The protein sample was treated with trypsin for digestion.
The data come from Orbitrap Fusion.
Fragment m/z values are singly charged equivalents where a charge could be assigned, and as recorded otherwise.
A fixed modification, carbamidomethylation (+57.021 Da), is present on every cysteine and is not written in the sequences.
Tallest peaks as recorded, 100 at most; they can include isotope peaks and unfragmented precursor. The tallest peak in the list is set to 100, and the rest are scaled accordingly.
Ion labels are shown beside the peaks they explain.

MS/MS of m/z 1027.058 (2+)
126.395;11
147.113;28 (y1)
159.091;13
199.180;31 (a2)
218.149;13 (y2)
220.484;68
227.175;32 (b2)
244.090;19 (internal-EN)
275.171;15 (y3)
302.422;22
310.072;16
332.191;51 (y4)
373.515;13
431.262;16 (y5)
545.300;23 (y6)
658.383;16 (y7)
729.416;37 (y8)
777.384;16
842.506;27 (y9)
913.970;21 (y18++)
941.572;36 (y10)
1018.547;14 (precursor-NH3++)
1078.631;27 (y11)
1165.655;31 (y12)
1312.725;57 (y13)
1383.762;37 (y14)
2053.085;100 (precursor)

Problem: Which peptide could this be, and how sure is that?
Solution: {"LLENEAAFSHVIALNVGGAK": 0.99}

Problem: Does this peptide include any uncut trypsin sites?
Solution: No missed cleavages.

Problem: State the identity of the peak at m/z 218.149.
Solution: m/z 218.149 is identified as y2, representing the last 2 residues (AK), charge 1+.

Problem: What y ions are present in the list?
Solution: y1, y2, y3, y4, y5, y6, y7, y8, y9, y10, y11, y12, y13, y14 and y18.

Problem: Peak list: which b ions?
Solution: b2.